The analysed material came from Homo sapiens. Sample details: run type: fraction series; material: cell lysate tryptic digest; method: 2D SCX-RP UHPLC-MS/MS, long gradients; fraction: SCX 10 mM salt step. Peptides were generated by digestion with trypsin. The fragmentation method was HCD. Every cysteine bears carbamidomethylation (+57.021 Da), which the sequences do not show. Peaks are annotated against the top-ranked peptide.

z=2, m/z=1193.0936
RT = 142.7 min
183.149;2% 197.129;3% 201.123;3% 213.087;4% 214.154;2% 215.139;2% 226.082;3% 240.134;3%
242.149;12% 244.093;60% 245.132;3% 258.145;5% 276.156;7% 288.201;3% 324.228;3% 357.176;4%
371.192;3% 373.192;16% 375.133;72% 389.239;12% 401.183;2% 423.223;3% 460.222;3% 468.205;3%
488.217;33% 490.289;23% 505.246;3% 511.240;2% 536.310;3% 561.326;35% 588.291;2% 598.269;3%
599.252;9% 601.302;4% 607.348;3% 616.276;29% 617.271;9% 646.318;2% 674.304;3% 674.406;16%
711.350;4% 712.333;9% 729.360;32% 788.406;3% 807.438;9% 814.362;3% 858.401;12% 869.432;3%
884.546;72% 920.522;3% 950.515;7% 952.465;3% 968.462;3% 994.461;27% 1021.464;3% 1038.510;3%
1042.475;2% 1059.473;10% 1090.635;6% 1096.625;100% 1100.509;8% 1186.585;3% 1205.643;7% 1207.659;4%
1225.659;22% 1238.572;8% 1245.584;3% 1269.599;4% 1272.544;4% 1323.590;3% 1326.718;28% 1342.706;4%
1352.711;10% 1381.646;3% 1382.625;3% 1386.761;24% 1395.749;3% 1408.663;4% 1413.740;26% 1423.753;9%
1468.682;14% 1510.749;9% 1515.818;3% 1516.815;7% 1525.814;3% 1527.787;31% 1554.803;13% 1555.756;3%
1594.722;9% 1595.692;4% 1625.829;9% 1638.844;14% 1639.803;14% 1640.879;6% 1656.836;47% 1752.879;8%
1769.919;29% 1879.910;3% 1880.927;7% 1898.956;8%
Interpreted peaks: [(197.129, "internal TL-H2O"), (213.087, "internal PD"), (214.154, "internal LQ-CO"), (215.139, "internal TL"), (226.082, "b2-H2O+"), (242.149, "internal LQ"), (244.093, "b2+"), (245.132, "internal ML"), (258.145, "y2-H2O+"), (276.156, "y2+"), (324.228, "internal PLL"), (357.176, "internal IQ(+0.98)N"), (371.192, "internal QIQ(+0.98)"), (373.192, "internal QML"), (375.133, "b3+"), (389.239, "y3+"), (423.223, "internal PDPL"), (460.222, "a4+"), (488.217, "b4+"), (490.289, "y4+"), (536.310, "internal PDPLL"), (561.326, "y5+"), (598.269, "b5-H2O+"), (599.252, "b5-NH3+"), (607.348, "internal PDPLLA"), (616.276, "b5+"), (674.406, "y6+"), (711.350, "b6-H2O+"), (712.333, "b6-NH3+"), (729.360, "b6+"), (858.401, "b7+"), (884.546, "y8+"), (1059.473, "b9+"), (1096.625, "y10+"), (1207.659, "y11-H2O+"), (1225.659, "y11+"), (1272.544, "b11-NH3+"), (1326.718, "y12+"), (1395.749, "y13-H2O+"), (1413.740, "y13+"), (1510.749, "y14-NH3+"), (1527.787, "y14+"), (1639.803, "y15-NH3+"), (1656.836, "y15+"), (1752.879, "y16-NH3+"), (1769.919, "y16+"), (1880.927, "y17-NH3+")]
Match: DQMLQIQ(+0.98)NSTEPDPLLATLEK [99%]
Precursor neutral mass: 2384.173 Da
Order not shown by the fragments: D1-Q2, P12-D13, P14-L15, E20-K21